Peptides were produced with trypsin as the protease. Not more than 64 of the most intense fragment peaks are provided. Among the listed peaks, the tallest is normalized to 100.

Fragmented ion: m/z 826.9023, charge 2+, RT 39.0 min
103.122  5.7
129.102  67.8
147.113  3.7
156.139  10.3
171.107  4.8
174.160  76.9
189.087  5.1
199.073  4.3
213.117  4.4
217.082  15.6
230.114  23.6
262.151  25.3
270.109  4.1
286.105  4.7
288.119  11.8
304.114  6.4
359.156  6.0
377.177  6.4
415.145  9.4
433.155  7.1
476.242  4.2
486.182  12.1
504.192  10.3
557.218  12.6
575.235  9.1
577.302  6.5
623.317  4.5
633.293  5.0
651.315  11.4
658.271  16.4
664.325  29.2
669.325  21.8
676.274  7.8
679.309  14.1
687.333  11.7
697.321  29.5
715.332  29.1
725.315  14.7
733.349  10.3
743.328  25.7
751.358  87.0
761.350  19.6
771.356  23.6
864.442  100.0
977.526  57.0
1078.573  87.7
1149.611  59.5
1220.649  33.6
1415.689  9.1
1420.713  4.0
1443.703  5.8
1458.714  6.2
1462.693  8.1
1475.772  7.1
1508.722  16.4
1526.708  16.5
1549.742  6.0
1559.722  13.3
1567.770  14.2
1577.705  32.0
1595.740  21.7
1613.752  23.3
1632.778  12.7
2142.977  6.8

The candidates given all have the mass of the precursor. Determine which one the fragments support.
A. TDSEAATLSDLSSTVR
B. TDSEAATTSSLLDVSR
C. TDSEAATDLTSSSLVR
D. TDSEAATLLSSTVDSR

Selected: D, TDSEAATLLSSTVDSR. Compare the matched b and y ions: 11 for A, 12 for B, 10 for C and 16 for D.

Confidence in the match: 0.99
Peak annotations: y2+ at 262.15, y3+ at 377.18, y4+ at 476.24, y6+ at 664.33, y7+ at 751.36, y8+ at 864.44, y9+ at 977.53, y10+ at 1078.57, y11+ at 1149.61, y12+ at 1220.65, b2+ at 217.08, b3+ at 304.11, b4+ at 433.16, b5+ at 504.19, b6+ at 575.24, b7+ at 676.27, y7-H2O+ at 733.35, b2-H2O+ at 199.07, b3-H2O+ at 286.11, b4-H2O+ at 415.15, b5-H2O+ at 486.18, b6-H2O+ at 557.22, b7-H2O+ at 658.27, b8-H2O+ at 771.36, a2+ at 189.09, int. SEA-H2O at 270.11, int. SEA at 288.12, int. SEAA at 359.16